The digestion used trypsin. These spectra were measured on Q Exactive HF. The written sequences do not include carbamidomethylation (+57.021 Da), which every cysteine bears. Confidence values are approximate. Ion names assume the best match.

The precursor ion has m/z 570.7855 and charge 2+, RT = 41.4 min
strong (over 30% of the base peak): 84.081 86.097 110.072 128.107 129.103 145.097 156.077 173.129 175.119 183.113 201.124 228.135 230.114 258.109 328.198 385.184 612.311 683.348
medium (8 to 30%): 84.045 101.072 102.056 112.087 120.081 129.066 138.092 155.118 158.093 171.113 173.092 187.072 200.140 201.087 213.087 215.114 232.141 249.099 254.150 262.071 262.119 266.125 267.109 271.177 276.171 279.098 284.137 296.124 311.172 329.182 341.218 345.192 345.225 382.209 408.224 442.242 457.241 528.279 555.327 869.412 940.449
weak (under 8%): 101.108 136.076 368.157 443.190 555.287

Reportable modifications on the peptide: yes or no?
No modification to report.

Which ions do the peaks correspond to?
ion	m/z
y1	156.08
y2	284.14
y3	385.18
y5	555.29
y6	612.31
y7	683.35
y9	869.41
y10	940.45
b2	201.12
b4	329.18
y2-H2O	266.13
y2-NH3	267.11
y3-NH3	368.16
b2-H2O	183.11
b3-H2O	254.15
b4-H2O	311.17
a2	173.13
int GGI	228.14
int TAG	230.11
int AGE	258.11
immonium E-H2O	84.05
immonium L/I	86.10
immonium Q	101.07
immonium E	102.06
immonium H	110.07

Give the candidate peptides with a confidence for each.
VTAGEAGGITQH
Conf.: near certain, 99%
Competing matches: none found